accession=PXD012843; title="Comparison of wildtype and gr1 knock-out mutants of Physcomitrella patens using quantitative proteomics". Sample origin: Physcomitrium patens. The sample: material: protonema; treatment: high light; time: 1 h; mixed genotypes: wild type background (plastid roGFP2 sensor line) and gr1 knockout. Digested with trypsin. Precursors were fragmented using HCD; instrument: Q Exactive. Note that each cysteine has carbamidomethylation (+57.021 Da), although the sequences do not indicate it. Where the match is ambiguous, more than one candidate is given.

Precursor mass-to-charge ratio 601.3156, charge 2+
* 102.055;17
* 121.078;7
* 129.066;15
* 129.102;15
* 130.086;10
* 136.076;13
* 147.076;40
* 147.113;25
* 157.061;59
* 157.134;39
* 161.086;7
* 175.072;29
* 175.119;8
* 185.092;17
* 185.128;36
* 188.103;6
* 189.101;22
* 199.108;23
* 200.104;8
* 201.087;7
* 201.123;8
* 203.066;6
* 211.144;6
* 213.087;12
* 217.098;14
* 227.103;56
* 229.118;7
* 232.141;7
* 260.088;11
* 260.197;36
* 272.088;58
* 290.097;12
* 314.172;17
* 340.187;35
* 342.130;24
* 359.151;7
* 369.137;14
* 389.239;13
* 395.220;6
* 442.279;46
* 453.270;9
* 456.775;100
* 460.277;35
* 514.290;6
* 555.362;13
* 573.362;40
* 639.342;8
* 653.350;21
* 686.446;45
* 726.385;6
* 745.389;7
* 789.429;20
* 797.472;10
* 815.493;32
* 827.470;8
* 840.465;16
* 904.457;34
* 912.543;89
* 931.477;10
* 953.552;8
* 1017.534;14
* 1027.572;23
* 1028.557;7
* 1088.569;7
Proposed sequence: SSDPEILAELK
Probability correct: 0.90
PTMs: none | Precursor error: -5.9 ppm | Share of listed intensity explained: 74% | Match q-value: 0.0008 | Taxon: Physcomitrium patens | Residues the ladder does not order: none
Annotation:
147.113,y1
260.197,y2
389.239,y3
460.277,y4
573.362,y5
686.446,y6
815.493,y7
912.543,y8
456.775,y8++
1027.572,y9
514.290,y9++
175.072,b2
290.097,b3
129.102,y1-H2O
130.086,y1-NH3
797.472,y7-H2O
157.061,b2-H2O
272.088,b3-H2O
369.137,b4-H2O
147.076,a2
157.134,int LA-CO
185.092,int DP-CO
185.128,int LA
199.108,int PE-CO
201.087,int AE
203.066,int SD
213.087,int DP
227.103,int PE
314.172,int LAE
340.187,int PEI
342.130,int DPE
453.270,int PEIL
653.350,int PEILAE
102.055,imm. E